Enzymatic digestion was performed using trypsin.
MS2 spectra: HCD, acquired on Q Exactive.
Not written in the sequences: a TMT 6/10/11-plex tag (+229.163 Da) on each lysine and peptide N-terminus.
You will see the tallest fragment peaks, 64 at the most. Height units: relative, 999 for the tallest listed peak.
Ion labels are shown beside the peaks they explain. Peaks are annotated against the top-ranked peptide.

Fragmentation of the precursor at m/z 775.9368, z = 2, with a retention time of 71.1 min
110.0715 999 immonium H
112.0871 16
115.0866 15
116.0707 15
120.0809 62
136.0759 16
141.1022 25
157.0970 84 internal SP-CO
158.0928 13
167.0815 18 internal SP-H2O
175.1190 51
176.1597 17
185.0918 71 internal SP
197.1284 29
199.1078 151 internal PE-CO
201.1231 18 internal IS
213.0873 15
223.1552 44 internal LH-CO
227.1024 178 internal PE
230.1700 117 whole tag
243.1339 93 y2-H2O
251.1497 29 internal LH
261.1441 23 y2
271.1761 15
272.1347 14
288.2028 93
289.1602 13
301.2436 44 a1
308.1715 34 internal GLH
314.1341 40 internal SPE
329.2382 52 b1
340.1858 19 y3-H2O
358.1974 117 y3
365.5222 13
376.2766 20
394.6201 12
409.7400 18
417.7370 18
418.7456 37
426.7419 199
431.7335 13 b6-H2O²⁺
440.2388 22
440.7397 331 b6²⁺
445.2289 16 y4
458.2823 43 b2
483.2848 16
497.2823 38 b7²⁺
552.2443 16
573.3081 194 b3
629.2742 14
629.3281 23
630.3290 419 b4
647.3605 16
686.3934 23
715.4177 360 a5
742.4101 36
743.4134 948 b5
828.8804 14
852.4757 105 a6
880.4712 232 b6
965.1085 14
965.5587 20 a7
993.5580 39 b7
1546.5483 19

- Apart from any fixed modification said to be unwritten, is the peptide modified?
  Modifications to report: none.

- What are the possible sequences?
  VEDGLHIISPEL
Chance of being right: 0.99

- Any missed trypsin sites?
  Count: 0.

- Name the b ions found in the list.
  b1, b2, b3, b4, b5, b6 and b7.